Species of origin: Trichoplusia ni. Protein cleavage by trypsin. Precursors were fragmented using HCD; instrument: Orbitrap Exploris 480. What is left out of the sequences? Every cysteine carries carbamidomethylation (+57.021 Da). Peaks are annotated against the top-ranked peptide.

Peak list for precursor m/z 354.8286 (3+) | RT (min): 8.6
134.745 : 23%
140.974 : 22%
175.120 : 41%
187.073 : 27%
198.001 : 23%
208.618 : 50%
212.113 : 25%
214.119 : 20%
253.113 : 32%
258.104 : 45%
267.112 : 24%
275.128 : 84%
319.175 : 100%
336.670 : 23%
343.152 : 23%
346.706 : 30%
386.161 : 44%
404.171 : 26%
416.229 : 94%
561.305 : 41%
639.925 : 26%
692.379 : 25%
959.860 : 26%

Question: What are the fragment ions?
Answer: 175.120 -> y1 +R, 319.175 -> y3 +SG, 416.229 -> y4 +P, 208.618 -> y4 2+, 275.128 -> b2 +HH, 404.171 -> b3 +E, 267.112 -> b4 2+ +E, 386.161 -> b3-H2O, 258.104 -> b4-H2O 2+

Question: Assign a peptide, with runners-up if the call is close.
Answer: HHEENPSGR
How sure: 99%

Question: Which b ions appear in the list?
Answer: b2, b3 and b4.

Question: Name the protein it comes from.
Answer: Ankyrin-1-like isoform X1 (LOC113497879, A0A7E5VYS0), residues 1329 to 1337.

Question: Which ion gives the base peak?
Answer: Ion: y3. m/z: 319.175. Corresponds to the last 3 residues (SGR), charge 1+.